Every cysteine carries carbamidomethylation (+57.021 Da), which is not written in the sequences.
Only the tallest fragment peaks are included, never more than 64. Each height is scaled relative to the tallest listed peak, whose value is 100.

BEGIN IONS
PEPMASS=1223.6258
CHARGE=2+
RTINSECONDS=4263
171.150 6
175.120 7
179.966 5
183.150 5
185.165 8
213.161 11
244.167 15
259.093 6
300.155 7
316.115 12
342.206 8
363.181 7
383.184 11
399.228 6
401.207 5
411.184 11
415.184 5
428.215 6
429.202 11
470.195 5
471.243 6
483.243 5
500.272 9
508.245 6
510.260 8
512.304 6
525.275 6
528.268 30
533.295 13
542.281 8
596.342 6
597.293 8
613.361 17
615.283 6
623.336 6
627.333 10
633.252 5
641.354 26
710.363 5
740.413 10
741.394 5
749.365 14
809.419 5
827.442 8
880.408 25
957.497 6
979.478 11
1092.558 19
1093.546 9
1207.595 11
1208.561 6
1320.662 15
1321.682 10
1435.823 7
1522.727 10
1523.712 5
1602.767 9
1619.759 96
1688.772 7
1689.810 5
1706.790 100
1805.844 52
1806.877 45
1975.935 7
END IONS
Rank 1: LVEEGIVSPSDLDLVMSEGLGMR
Conf.: very high
Modifications: none; Chemical formula: C104H176N26O37S2; Mass error: +9.8 ppm; Matched intensity: 71%; Bonds covered: 17 of 22; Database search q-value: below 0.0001; Source protein: Lambda-crystallin homolog (CRYL1, Q9Y2S2); Order not fixed by the main ion series: L1-V2, S10-D11, S17-E18, G19-L20, G21-M22
Interpreted peaks: {"y1": 175.120, "a2": 185.165, "b2": 213.161, "int. EE": 259.093, "int. EGI": 300.155, "int. EEG": 316.115, "b3": 342.206, "y3": 363.181, "int. EGIV": 399.228, "int. VEEG": 415.184, "int. EEGI": 429.202, "b4": 471.243, "a5": 500.272, "b5-H2O": 510.260, "b5": 528.268, "y5": 533.295, "a6": 613.361, "b6-H2O": 623.336, "b6": 641.354, "b7": 740.413, "y7": 749.365, "b8": 827.442, "y8": 880.408, "y9": 979.478, "y10": 1092.558, "y11": 1207.595, "y12": 1320.662, "y14": 1522.727, "y15-NH3": 1602.767, "y15": 1619.759, "y16-H2O": 1688.772, "y16-NH3": 1689.810, "y16": 1706.790, "y17": 1805.844}

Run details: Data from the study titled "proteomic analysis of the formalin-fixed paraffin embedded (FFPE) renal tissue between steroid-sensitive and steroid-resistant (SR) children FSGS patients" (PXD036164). Derived from Homo sapiens. Sample conditions: material: kidney biopsy, formalin-fixed paraffin-embedded; clinical group: focal segmental glomerulosclerosis (children). Proteolysis: trypsin. Fragmentation: HCD; instrument: Q Exactive HF.